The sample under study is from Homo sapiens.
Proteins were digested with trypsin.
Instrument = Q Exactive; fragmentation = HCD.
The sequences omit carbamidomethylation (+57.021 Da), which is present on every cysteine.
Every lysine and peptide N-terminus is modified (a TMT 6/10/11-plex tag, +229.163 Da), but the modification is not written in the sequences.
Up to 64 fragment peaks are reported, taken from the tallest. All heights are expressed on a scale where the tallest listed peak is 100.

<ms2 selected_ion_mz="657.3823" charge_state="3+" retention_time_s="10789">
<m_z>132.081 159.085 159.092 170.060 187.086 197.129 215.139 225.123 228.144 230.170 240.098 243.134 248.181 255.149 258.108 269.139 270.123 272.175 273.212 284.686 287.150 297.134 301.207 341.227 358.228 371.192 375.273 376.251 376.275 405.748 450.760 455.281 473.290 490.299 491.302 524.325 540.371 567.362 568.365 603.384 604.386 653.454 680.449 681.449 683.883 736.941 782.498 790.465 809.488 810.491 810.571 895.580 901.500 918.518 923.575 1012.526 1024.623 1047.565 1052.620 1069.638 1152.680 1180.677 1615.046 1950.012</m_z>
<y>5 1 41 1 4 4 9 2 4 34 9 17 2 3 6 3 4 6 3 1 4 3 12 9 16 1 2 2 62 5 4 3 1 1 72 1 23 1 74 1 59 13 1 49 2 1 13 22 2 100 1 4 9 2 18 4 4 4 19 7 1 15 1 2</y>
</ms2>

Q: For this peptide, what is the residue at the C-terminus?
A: Lysine, written K.

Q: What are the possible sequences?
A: AGPILELEQWIDK - 99%

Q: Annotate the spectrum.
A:
159.092	W immonium
215.139	internal-LE-CO
225.123	internal-LE-H2O
230.170	intact tag
240.098	internal-EQ-H2O
243.134	internal-LE
258.108	internal-EQ
273.212	a1
301.207	b1
358.228	b2
371.192	internal-LEQ
376.275	y1
450.760	y5-H2O^2
455.281	b3
473.290	y2-H2O
491.302	y2
540.371	a4
568.365	b4
604.386	y3
653.454	a5
681.449	b5
782.498	a6
790.465	y4
810.491	b6
895.580	a7
901.500	y5-NH3
918.518	y5
923.575	b7
1024.623	a8
1047.565	y6
1052.620	b8
1152.680	a9
1180.677	b9

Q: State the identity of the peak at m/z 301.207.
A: Peak m/z 301.207 -> b1: the first residue (A), charge 1+.

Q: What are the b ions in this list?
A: b1, b2, b3, b4, b5, b6, b7, b8 and b9.

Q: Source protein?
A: Corrinoid adenosyltransferase MMAB (MMAB, Q96EY8), residues 147 to 159.